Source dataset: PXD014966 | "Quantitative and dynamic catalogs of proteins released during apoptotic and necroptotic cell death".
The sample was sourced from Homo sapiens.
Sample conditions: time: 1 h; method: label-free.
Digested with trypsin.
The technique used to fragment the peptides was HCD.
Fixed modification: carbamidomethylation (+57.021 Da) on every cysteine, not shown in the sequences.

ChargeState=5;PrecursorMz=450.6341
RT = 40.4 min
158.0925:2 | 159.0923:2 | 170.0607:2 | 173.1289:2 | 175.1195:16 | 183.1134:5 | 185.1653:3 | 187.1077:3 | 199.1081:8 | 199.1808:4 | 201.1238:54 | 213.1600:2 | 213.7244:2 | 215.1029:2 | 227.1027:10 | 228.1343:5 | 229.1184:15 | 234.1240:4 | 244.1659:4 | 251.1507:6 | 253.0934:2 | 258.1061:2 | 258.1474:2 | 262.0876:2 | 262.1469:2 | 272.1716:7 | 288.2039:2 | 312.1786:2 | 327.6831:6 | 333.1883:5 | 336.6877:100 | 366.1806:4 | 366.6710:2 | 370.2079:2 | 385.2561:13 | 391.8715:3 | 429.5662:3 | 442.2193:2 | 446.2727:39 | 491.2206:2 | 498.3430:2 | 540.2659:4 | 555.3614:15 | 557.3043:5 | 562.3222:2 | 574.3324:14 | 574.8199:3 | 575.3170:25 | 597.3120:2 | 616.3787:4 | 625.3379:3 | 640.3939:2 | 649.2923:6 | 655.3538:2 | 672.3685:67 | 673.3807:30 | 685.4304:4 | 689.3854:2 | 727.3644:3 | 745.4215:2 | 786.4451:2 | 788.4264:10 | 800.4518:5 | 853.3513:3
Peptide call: IAQGAANGINFLHENHHIHR
Probability: 0.90
Mods: none
Theoretical neutral mass: 2248.1362 Da
Matched intensity: 5%
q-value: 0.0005
From protein: Interleukin-1 receptor-associated kinase 4 (IRAK4, Q9NWZ3)
Location: 291-310
Species: Homo sapiens
Precursor neutral mass: 2248.134 Da
Stretches of unproven order: I1-G4, A5-I9, N10-L12, H13-H16, H17-I18
Annotated peaks: 175.1195 (y1); 540.2659 (y8 2+); 727.3644 (y11 2+); 312.1786 (y2); 562.3222 (y4); 158.0925 (y1-NH3); 370.2079 (b4)
Likely interfering peptide: LDVQLASR [z=2] - 229.1184 (b2); 333.1883 (y3); 446.2727 (y4); 574.3324 (y5); 788.4264 (y7)